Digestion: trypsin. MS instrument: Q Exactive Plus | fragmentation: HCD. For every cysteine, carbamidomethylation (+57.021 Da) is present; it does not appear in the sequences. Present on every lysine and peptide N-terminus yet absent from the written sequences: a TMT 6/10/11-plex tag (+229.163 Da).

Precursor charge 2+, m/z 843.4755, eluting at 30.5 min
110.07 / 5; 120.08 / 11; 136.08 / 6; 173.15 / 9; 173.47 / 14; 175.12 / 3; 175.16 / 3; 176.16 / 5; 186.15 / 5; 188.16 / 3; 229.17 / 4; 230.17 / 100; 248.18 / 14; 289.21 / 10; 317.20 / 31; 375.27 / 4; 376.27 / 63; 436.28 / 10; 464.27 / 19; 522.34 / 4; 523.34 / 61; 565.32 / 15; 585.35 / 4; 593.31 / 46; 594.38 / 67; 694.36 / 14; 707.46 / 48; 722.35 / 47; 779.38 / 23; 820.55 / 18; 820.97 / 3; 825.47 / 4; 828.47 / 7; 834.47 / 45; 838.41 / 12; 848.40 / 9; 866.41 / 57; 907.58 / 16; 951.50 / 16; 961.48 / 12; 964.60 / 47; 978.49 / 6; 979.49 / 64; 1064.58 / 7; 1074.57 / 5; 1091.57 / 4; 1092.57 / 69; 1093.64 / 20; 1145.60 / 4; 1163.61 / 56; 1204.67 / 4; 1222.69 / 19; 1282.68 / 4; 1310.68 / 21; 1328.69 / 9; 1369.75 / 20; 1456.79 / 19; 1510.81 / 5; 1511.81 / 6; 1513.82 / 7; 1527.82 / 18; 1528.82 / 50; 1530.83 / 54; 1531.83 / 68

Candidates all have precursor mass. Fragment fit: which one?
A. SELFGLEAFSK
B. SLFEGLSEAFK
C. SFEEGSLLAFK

SFEEGSLLAFK, choice C.

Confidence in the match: 99%
Marked peaks: 120.08 is immonium F, 230.17 is intact tag, 289.21 is a1+, 317.20 is b1+, 376.27 is y1+, 436.28 is a2+, 464.27 is b2+, 523.34 is y2+, 565.32 is a3+, 593.31 is b3+, 594.38 is y3+, 694.36 is a4+, 707.46 is y4+, 722.35 is b4+, 779.38 is b5+, 820.55 is y5+, 834.47 is precursor-H2O++, 838.41 is a6+, 848.40 is b6-H2O+, 866.41 is b6+, 907.58 is y6+, 951.50 is a7+, 961.48 is b7-H2O+, 964.60 is y7+, 979.49 is b7+, 1064.58 is a8+, 1074.57 is b8-H2O+, 1092.57 is b8+, 1093.64 is y8+, 1145.60 is b9-H2O+, 1163.61 is b9+, 1204.67 is y9-H2O+, 1222.69 is y9+, 1282.68 is a10+, 1310.68 is b10+, 1369.75 is y10+